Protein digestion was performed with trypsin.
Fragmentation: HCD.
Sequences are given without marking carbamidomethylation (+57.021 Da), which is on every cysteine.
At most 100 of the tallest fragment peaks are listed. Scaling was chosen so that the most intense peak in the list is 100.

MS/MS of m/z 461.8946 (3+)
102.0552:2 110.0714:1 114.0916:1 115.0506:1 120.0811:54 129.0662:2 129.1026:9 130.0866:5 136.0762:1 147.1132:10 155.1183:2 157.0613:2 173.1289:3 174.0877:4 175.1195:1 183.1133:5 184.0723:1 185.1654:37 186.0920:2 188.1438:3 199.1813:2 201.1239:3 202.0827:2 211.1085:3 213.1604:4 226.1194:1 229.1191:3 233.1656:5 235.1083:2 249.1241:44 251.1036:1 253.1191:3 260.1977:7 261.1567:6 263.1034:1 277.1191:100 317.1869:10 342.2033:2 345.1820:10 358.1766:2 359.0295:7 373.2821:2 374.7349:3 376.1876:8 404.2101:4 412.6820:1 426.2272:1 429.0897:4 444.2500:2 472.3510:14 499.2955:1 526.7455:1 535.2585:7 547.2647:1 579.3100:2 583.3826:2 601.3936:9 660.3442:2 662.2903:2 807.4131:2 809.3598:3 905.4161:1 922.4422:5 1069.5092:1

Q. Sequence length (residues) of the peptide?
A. The peptide has 11 residues.

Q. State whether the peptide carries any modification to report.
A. The answer is yes: deamidation on N9.

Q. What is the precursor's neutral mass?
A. Multiplying (m/z − 1.00728) by 3 gives a neutral mass of 1382.662 Da.

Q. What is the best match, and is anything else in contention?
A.
* NSLFDFQRN(deam)NK [0.90]

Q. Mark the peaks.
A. 120.0811 is imm. F, 129.1026 is y1-H2O, 130.0866 is y1-NH3, 147.1132 is y1, 174.0877 is a2, 184.0723 is b2-H2O, 202.0827 is b2, 261.1567 is y2, 376.1876 is y3, 404.2101 is y6^2+, 526.7455 is y8-NH3^2+, 535.2585 is y8^2+, 547.2647 is int DFQR, 660.3442 is y5, 807.4131 is y6, 905.4161 is y7-NH3, 922.4422 is y7, 1069.5092 is y8

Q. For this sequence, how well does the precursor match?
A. That is an error of +3.0 ppm, since the calculated m/z is 461.8932.

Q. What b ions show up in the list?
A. b2.

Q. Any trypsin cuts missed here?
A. 1 skipped, after R8.